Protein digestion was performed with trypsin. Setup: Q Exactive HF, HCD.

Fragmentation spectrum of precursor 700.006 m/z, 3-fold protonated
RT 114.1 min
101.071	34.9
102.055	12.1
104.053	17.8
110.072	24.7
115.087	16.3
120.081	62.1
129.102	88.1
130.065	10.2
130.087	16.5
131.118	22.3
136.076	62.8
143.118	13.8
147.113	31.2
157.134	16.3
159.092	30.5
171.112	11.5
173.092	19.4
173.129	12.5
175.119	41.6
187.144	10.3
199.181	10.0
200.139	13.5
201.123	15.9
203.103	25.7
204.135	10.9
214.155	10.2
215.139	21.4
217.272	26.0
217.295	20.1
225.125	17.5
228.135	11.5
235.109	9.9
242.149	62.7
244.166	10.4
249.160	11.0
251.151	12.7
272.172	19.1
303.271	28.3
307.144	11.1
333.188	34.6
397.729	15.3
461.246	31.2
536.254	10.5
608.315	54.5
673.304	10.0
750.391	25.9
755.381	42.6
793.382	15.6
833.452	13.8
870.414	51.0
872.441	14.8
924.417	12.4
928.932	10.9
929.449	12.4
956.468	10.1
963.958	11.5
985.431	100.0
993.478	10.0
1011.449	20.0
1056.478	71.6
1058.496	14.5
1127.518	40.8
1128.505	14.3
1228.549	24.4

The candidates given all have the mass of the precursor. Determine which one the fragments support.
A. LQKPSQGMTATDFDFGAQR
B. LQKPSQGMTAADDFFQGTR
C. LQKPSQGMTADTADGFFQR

The answer is B, LQKPSQGMTAADDFFQGTR. How many b and y ions does each candidate match? 6 for A, 12 for B and 6 for C.

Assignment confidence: very strong
Fragment ions:
y1 +R 175.119
y3 +GT 333.188
y4 +Q 461.246
y5 +F 608.315
y6 +F 755.381
y7 +D 870.414
y8 +D 985.431
y9 +A 1056.478
y10 +A 1127.518
y11 +T 1228.549
y17 2+ 928.932
b2 +LQ 242.149
b2-NH3 225.125
a2 214.155
TA internal 173.092
imm(Q) 101.071
imm(M) 104.053
imm(F) 120.081